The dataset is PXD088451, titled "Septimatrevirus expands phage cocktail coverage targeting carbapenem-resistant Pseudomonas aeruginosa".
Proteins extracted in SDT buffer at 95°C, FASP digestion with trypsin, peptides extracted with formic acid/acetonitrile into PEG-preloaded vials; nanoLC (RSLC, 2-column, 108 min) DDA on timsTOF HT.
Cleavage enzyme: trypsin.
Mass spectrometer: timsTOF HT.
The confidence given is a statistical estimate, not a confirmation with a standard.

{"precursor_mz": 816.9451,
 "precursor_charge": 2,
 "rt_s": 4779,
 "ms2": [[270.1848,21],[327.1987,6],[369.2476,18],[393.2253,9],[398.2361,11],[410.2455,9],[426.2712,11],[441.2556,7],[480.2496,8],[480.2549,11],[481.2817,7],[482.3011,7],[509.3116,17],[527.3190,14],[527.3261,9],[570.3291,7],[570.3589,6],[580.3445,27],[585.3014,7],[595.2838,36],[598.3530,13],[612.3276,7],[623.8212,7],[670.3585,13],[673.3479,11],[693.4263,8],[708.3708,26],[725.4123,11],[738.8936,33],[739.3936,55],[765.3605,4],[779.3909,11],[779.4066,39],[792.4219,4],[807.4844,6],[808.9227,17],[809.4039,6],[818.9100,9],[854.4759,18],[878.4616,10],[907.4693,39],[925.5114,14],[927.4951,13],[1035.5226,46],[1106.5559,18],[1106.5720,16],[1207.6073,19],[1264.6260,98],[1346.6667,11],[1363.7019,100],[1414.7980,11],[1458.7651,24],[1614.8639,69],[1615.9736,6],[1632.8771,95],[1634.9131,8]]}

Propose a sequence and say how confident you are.
GVLVGTAQQALDSFAR
Chance of being right: 99%

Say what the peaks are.
mz,ion
1363.7019,y13
1264.6260,y12
1632.8771,prec
739.3936,y14^2+ iso1
1035.5226,y9
779.4066,y7
907.4693,y8
595.2838,y5
738.8936,y14^2+
580.3445,b7-H2O
708.3708,y6
1458.7651,b15
270.1848,b3
1207.6073,y11
854.4759,b9
1106.5559,y10
369.2476,b4
509.3116,b6-H2O
527.3190,b6
925.5114,b10
598.3530,b7
1346.6667,y13-NH3
480.2549,y4
426.2712,b5
673.3479,y13-H2O^2+
393.2253,y3
623.8212,y12-H2O^2+
570.3589,a7